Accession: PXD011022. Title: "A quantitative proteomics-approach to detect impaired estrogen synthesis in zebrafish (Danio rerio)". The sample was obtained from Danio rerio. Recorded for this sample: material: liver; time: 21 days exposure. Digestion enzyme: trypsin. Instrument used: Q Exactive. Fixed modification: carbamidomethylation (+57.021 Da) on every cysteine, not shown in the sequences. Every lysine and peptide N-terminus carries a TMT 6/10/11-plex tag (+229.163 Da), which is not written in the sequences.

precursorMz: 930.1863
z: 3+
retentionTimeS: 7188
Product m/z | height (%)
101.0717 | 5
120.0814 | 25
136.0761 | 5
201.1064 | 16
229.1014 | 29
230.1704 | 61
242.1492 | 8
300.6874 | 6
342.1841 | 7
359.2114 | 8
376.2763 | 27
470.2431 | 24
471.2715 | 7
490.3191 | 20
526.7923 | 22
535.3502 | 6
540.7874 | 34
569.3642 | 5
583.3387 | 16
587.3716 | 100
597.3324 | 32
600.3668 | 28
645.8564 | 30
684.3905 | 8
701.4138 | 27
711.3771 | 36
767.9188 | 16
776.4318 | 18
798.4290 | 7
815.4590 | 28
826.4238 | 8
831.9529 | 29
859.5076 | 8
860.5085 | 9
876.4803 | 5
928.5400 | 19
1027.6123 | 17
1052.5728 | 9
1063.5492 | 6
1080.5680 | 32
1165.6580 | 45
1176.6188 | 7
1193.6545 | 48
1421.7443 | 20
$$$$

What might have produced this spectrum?
1. RVDFEGFLPMLQVVINNPNK (secure, 99%)

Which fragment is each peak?
y1 376.28
y2 490.32
y3 587.37
y4 701.41
y5 815.46
y6 928.54
y7 1027.61
b3 600.37
b3++ 300.69
b5 876.48
b7 1080.57
b7++ 540.79
b8 1193.65
b8++ 597.33
b9++ 645.86
b10 1421.74
b10++ 711.38
b11++ 767.92
b12++ 831.95
y3-H2O 569.36
y4-NH3 684.39
y5-NH3 798.43
b3-NH3 583.34
b7-NH3 1063.55
b8-NH3 1176.62
a7 1052.57
a8 1165.66
internal PM-CO 201.11
internal PM 229.10
internal LQ 242.15
internal LPM 342.18
internal PMLQ 470.24
immonium Q 101.07
immonium F 120.08
cleaved tag 230.17

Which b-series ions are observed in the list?
b3, b5, b7, b8, b9, b10, b11 and b12.

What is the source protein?
Myosin, light chain 1, alkali; skeletal, fast (myl1, Q6P0G6), residues 103 to 122.

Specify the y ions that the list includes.
y1, y2, y3, y4, y5, y6 and y7.

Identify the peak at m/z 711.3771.
The ion observed at m/z 711.3771 is b10++. It represents the first 10 residues (RVDFEGFLPM), charge 2+.